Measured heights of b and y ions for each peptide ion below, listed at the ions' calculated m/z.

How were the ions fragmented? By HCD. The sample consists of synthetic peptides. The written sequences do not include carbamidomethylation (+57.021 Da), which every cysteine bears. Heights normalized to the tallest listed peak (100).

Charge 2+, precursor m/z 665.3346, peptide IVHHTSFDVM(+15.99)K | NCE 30
147.113 32 y1
294.148 34 y2
350.219 99 b3
393.217 32 y3
469.230 10 b8^2
487.278 16 b4
490.729 14 y8^2
518.764 18 b9^2
559.258 100 y9^2
608.793 13 y10^2
742.344 12 y6
843.392 50 y7
937.453 43 b8
980.451 55 y8
1036.521 18 b9
1117.510 12 y9

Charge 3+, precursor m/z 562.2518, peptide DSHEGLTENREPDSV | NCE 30
118.086 55 y1
203.066 3 b2
205.118 59 y2
320.140 3 b6^2
320.145 3 y3
340.125 26 b3
370.664 5 b7^2
417.198 14 y4
435.185 1 b8^2
469.168 33 b4
526.189 25 b5
546.241 1 y5
570.257 18 b10^2
634.779 67 b11^2
639.273 39 b6
683.305 25 b12^2
702.342 5 y6
740.321 12 b7
740.819 100 b13^2
784.335 53 b14^2
816.385 19 y7
869.364 7 b8
945.427 8 y8
1046.475 2 y9
1268.550 2 b11

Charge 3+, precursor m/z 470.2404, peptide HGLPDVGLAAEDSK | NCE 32
147.113 7 y1
195.088 15 b2
234.145 45 y2
260.629 2 b5^2
275.129 1 y5^2
308.172 41 b3
310.164 4 b6^2
310.648 2 y6^2
338.674 8 b7^2
349.172 24 y3
367.190 2 y7^2
395.216 2 b8^2
478.214 23 y4
520.251 90 b5
549.251 61 y5
619.320 9 b6
620.289 100 y6
676.341 96 b7
733.373 12 y7
789.425 11 b8
790.394 27 y8
860.462 1 b9

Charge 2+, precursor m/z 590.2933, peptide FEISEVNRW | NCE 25
205.097 5 y1
277.118 95 b2
361.198 3 y2
390.202 13 b3
395.696 1 y6^2
452.238 14 y7^2
475.241 13 y3
477.234 4 b4
488.248 2 b8^2
516.759 1 y8^2
574.310 21 y4
606.277 2 b5
703.352 23 y5
705.345 2 b6
790.384 93 y6
903.468 100 y7
975.489 5 b8
1032.511 9 y8

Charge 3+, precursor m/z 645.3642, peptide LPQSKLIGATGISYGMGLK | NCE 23
147.113 10 y1
211.144 15 b2
317.218 3 y3
378.191 3 y7^2
390.753 8 b7^2
434.733 4 y8^2
448.259 4 y4
454.782 13 b9^2
463.244 3 y9^2
505.306 35 b10^2
513.768 17 y10^2
533.816 40 b11^2
590.358 30 b12^2
633.874 14 b13^2
667.414 7 b6
668.344 30 y6
755.376 100 y7
780.498 9 b7
798.445 17 y16^2
837.948 4 b17^2
862.474 39 y17^2
868.460 26 y8
908.556 14 b9
911.001 22 y18^2
925.481 56 y9
1026.529 21 y10
1066.625 13 b11
1154.587 15 y12

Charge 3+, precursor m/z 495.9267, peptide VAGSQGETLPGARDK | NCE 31
147.113 52 y1
171.113 28 b2
228.134 9 b3
315.166 4 b4
322.180 29 y6^2
443.225 4 b5
493.767 5 y9^2
522.278 10 y10^2
546.299 13 y5
586.307 11 y11^2
629.289 7 b7
629.823 15 y12^2
643.352 100 y6
658.334 61 y13^2
693.852 57 y14^2
756.436 7 y7
857.484 12 y8
1043.548 10 y10

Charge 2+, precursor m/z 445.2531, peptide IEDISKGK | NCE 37
147.113 33 y1
204.134 65 y2
243.134 43 b2
266.676 3 y5^2
332.229 57 y3
358.161 41 b3
419.261 97 y4
532.345 53 y5
647.372 100 y6
776.415 80 y7

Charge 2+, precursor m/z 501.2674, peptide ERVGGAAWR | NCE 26
175.119 25 y1
286.151 8 b2
358.696 1 y7^2
361.198 1 y2
385.219 1 b3
414.212 2 b8^2
432.235 4 y3
436.746 100 y8^2
503.272 1 y4
560.294 4 y5
570.299 2 b6
617.315 20 y6
641.337 21 b7
716.384 24 y7
827.416 19 b8

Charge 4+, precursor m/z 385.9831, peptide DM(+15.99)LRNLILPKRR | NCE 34
166.114 1 y2^2
175.119 42 y1
186.127 1 y4^3
223.822 1 y5^3
230.161 1 y3^2
263.070 9 b2
266.631 3 b4^2
278.688 72 y4^2
299.212 1 y7^3
323.652 2 b5^2
331.220 3 y2
335.230 88 y5^2
337.226 2 y8^3
376.154 1 b3
380.195 1 b6^2
389.260 34 y9^3
391.772 61 y6^2
404.237 1 b10^3
426.954 100 y10^3
448.314 12 y7^2
459.315 3 y3
475.966 7 y11^3
505.335 21 y8^2
532.255 2 b4
556.368 21 y4
646.298 8 b5
669.452 2 y5
759.382 3 b6
782.536 1 y6

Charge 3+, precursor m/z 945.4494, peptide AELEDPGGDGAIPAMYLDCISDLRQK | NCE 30
201.087 100 b2
272.682 1 y4^2
275.171 1 y2
314.171 45 b3
431.272 7 y3
443.214 18 b4
510.269 4 y8^2
544.357 48 y4
558.241 25 b5
567.782 2 y9^2
624.324 5 y10^2
659.383 6 y5
705.856 5 y11^2
712.315 1 b7
746.416 26 y6
769.336 5 b8
771.376 4 y12^2
806.895 2 y13^2
855.421 81 y14^2
859.500 7 y7
911.963 17 y15^2
947.482 2 y16^2
975.992 27 y17^2
1012.422 4 b11
1019.530 30 y8
1033.506 8 y18^2
1062.017 11 y19^2
1090.527 14 y20^2
1125.506 8 b12
1134.557 24 y9
1139.054 92 y21^2
1196.567 10 y22^2
1247.641 17 y10
1261.089 4 y23^2
1410.705 15 y11
1541.745 5 y12
1612.782 1 y13
1709.835 42 y14

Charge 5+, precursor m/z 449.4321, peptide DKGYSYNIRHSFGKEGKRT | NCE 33
120.066 34 y1
231.145 20 y4^2
244.129 13 b2
276.167 12 y2
295.666 3 y5^2
301.151 6 b3
337.186 10 y9^3
359.714 9 y6^2
382.872 4 y10^3
388.225 26 y7^2
404.262 4 y3
434.906 15 y11^3
461.283 43 y4
461.759 27 y8^2
464.214 5 b4
472.600 38 y12^3
505.275 40 y9^2
510.615 100 y13^3
549.272 5 b9^2
551.246 20 b5
564.969 46 y14^3
573.804 10 y10^2
590.326 54 y5
593.980 100 y15^3
651.855 11 y11^2
718.421 6 y6
765.418 17 y13^2
775.442 20 y7

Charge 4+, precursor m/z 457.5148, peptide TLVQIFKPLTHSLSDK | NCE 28
147.113 8 y1
215.139 26 b2
263.136 2 y7^3
333.182 2 y9^3
343.677 3 y6^2
462.598 6 y12^3
499.269 38 y9^2
505.284 18 y13^3
538.307 100 y14^3
549.288 10 y5
563.317 10 y10^2
576.001 15 y15^3
636.851 24 y11^2
693.393 56 y12^2
757.422 21 y13^2
997.531 22 y9
1125.626 4 y10

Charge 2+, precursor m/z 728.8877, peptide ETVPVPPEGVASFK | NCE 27
147.113 4 y1
231.098 7 b2
330.166 4 b3
381.213 2 y3
427.219 4 b4
466.248 100 y9^2
515.782 2 y10^2
564.308 16 y11^2
613.843 7 y12^2
931.488 89 y9
1030.557 5 y10
1127.609 54 y11